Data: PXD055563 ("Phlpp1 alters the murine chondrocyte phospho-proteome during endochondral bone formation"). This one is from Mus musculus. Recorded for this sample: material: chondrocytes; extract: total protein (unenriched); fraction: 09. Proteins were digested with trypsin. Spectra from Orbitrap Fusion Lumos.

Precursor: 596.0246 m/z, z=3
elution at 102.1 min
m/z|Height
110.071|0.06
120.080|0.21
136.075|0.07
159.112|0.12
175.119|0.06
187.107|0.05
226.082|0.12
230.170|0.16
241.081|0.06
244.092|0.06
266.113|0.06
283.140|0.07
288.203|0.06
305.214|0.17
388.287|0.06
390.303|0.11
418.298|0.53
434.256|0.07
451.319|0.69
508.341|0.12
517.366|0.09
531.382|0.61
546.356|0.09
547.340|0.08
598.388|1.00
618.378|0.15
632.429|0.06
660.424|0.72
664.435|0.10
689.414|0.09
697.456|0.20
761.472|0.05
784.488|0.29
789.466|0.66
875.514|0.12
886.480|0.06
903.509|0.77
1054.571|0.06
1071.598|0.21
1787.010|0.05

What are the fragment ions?
451.319 y1 +K(tmtpro), 598.388 y2 +F, 697.456 y3 +V, 784.488 y4 +S, 418.298 b1 +(tmtpro)-L, 531.382 b2 +L, 660.424 b3 +E, 789.466 b4 +E, 903.509 b5 +N, 886.480 b5-NH3, 1071.598 b7-H2O, 390.303 a1, 632.429 a3, 761.472 a4, 875.514 a5, 159.112 int VS-CO, 187.107 int VS, 226.082 int EN-H2O, 244.092 int EN, 120.080 F immonium, 305.214 tag ion

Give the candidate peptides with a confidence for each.
(tmtpro)-LLEENVSVFK(tmtpro), very strong, 99%

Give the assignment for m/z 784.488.
You are looking at y4 at m/z 784.488, which corresponds to the last 4 residues (SVFK), charge 1+.